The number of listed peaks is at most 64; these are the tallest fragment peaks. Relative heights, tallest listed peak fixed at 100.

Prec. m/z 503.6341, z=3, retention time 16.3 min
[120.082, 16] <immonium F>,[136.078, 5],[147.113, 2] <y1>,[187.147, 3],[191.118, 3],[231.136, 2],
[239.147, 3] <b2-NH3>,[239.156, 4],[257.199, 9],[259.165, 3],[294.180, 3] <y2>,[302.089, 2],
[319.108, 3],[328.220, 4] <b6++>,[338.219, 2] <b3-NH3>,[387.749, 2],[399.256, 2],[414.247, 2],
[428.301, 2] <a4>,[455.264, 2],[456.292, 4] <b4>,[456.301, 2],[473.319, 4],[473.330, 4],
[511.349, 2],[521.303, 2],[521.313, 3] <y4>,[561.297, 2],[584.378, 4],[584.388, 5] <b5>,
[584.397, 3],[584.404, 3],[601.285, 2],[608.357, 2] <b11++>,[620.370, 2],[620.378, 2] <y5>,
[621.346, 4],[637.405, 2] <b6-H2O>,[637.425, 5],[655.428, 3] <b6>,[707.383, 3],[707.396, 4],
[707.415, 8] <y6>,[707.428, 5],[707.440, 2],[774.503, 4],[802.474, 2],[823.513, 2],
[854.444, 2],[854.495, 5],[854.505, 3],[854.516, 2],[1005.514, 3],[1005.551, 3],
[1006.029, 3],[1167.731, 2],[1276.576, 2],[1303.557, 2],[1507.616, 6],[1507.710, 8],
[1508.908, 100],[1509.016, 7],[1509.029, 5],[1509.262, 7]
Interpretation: VRVTKAFSVNIFK
Reliability: very strong, 99%
PTMs: none
Formula: C71H117N19O17
Calculated mass: 1507.8875 Da
Mass error: -4.6 ppm
Backbone bonds with an ion: 8 of 12
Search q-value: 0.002
Source protein: Lysosome-associated membrane glycoprotein 1 (LAMP1, P11279)
Organism: Homo sapiens

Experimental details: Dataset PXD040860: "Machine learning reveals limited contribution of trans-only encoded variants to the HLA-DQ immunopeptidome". The sample originates from Homo sapiens. Digestion: none; peptides measured without protease treatment. For these measurements the instrument was TripleTOF 5600.